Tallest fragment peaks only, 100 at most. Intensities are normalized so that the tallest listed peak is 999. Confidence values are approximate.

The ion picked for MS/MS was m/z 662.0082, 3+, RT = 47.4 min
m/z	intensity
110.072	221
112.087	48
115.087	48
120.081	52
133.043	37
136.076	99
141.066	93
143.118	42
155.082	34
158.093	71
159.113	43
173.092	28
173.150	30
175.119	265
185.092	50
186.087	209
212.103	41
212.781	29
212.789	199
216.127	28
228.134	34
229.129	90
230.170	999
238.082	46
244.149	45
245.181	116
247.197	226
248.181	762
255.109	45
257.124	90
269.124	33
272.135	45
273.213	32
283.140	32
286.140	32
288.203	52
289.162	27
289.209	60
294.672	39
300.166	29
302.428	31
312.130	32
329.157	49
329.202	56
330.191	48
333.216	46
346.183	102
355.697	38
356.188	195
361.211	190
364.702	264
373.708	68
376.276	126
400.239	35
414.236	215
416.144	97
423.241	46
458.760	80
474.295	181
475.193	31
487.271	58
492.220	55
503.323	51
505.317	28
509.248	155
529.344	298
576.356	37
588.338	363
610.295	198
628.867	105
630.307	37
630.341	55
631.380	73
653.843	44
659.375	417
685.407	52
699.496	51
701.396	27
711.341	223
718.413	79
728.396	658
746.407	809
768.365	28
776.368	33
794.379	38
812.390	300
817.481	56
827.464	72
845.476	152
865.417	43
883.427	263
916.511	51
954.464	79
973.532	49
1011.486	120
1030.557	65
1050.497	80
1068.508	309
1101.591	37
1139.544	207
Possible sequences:
- (+229.16)-MLNASVAGGAATTTYGNR (confidence 99%)
Calculated monoisotopic mass: 1983.0047 Da
Precursor error: -1.0 ppm
Bonds covered: 17 of 17
Precursor neutral mass: 1983.003 Da
Order taken from the database: none
Assignments: {"112.087": "imm. R-NH3", "136.076": "imm. Y", "155.082": "internal AT-H2O", "158.093": "y1-NH3", "173.092": "internal AT", "175.119": "y1", "186.087": "internal NA", "228.134": "internal LN", "230.170": "cleaved tag", "257.124": "internal AGGA", "272.135": "y2-NH3", "289.162": "y2", "329.157": "y3-NH3", "333.216": "a1", "346.183": "y3", "361.211": "b1", "474.295": "b2", "492.220": "y4-NH3", "509.248": "y4", "588.338": "b3", "610.295": "y5", "631.380": "a4", "659.375": "b4", "711.341": "y6", "718.413": "a5", "728.396": "b5-H2O", "746.407": "b5", "794.379": "y7-H2O", "812.390": "y7", "817.481": "a6", "827.464": "b6-H2O", "845.476": "b6", "865.417": "y8-H2O", "883.427": "y8", "916.511": "b7", "954.464": "y9", "973.532": "b8", "1011.486": "y10", "1030.557": "b9", "1050.497": "y11-H2O", "1068.508": "y11", "1101.591": "b10", "1139.544": "y12"}

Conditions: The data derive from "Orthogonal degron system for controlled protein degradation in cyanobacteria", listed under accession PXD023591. Sample organism: Synechococcus elongatus PCC 7942 = FACHB-805. Experimental condition: strain: PCC 7942; method: TMT labelling, nanoLC-MS/MS Q Exactive HF-X, HCD DDA; mixed conditions: uninduced, 2 h induced, 4 h induced degron system (3 replicates each). The digest was prepared with trypsin.